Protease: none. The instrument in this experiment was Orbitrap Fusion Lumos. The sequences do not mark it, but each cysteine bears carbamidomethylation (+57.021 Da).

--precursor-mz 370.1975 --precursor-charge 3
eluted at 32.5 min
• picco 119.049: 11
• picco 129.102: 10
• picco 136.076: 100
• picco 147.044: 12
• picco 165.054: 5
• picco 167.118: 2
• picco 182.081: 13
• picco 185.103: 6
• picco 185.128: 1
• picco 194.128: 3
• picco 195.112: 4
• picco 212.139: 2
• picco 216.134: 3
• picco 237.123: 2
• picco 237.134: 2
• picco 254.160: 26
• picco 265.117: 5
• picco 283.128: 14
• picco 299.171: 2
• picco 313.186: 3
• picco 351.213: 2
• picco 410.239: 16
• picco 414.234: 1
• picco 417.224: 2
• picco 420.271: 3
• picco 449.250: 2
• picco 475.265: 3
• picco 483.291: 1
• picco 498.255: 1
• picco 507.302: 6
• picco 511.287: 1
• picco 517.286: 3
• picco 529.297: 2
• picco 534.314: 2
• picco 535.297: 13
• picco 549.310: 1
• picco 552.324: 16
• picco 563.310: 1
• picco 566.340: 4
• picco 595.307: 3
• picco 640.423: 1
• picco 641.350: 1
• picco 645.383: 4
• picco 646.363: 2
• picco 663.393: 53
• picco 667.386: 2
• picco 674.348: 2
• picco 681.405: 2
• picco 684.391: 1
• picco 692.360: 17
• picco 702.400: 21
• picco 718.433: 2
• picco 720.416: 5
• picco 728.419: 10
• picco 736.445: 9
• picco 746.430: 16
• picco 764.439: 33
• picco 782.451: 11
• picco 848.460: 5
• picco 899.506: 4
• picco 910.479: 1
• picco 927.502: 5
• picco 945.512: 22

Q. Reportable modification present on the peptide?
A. Nope.

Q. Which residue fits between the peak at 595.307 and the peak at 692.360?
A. The separation is 97.053, consistent with proline (P) at residue mass 97.053.

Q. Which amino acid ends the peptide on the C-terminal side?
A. Tyrosine, i.e. Y.

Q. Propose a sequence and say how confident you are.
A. YPRPPSKTY (99%)

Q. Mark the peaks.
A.
ion	m/z
imm Y	136.076
PRPPSK internal	663.393
y(8)	945.512
y(6)	692.360
PPSK internal	410.239
y(2)	283.128
y(1)	182.081
PRPPS internal	535.297
b(8)	927.502
y(7)	848.460
y(2)-H2O	265.117
a(8)	899.506
PSK internal	313.186
y(5)	595.307
y(6)-H2O	674.348
PRP internal	351.213
b(3)	417.224
PPSKT internal	511.287
b(8)-NH3	910.479
PSKT internal	414.234
y(4)	498.255